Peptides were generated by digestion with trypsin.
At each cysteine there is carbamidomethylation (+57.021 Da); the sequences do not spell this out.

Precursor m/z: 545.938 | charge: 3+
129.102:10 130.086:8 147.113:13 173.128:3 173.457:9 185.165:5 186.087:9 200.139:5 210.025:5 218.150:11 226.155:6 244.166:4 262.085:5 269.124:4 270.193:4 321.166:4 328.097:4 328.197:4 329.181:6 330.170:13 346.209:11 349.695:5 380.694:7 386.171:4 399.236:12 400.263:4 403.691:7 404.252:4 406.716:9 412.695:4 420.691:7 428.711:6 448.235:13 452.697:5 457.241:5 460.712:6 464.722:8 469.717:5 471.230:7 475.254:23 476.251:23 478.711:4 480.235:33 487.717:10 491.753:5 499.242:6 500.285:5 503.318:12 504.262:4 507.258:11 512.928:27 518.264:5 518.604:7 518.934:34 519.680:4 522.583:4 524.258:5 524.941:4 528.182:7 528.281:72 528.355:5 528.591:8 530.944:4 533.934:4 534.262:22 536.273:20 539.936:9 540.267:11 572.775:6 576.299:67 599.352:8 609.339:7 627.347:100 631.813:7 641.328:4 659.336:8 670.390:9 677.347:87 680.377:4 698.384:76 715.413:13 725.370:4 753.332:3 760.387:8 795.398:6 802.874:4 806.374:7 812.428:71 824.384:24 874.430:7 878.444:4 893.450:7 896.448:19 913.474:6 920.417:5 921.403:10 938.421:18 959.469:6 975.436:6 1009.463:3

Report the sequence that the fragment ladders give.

The neutral mass calculated from the precursor m/z 545.938 and charge 3+ is 1634.792 Da.

y-ion ladder, read starting at the C-terminus, from H2O plus a proton (19.018):
y1 147.113: +128.095 = K
y2 218.150: +71.037 = A
y3 346.209: +128.059 = Q
y4 475.254: +129.045 = E
y5 576.299: +101.045 = T
y6 677.347: +101.048 = T
y7 824.384: +147.037 = M(+15.99)
y8 938.421: +114.037 = N
y9 1009.463: +71.042 = A
Last y ion to MH+: 626.34 = residues not identified by this step

Start at 1.007 (a proton) and follow the b series from the N-terminus:
b2 270.193: +269.186 = possibly L/I + R
b3 399.236: +129.043 = E
b4 528.281: +129.045 = E
b5 627.347: +99.066 = V
b6 698.384: +71.037 = A
b7 812.428: +114.044 = N
b8 959.469: +147.041 = M(+15.99)

Together the steps give [269.186 Da]EEVANM[Oxidation]TTEQAK, with each open stretch written as its mass.

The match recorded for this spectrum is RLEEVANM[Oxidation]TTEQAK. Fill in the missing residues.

RL accounts for the 269.186 gap (calc. 269.185).
Whole peptide: calculated 1634.793 Da, measured 1634.792.

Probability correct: 0.99
Assignments: y1 147.11; y2 218.15; y3 346.21; y4 475.25; y5 576.30; y6 677.35; y7 824.38; y7^2 412.70; y8 938.42; y8^2 469.72; y9 1009.46; b2 270.19; b3 399.24; b4 528.28; b5 627.35; b6 698.38; b6^2 349.70; b7 812.43; b7^2 406.72; b8 959.47; b8^2 480.24; y1-H2O 129.10; y1-NH3 130.09; y2-H2O 200.14; y3-H2O 328.20; y3-NH3 329.18; y4-H2O 457.24; y6-H2O 659.34; y6-H2O^2 330.17; y7-CH4SO 760.39; y7-H2O 806.37; y7-CH4SO^2 380.69; y7-H2O^2 403.69; y8-CH4SO 874.43; y8-H2O 920.42; y8-NH3 921.40; y8-H2O^2 460.71; b5-H2O 609.34; b6-H2O 680.38; b7-NH3 795.40; b8-H2O^2 471.23; b10-NH3^2 572.78; a4 500.29; a5 599.35; a6 670.39; precursor-H2O^3 539.94; precursor-NH3^3 540.27; internal-AN 186.09; internal-NM[Oxidation] 262.09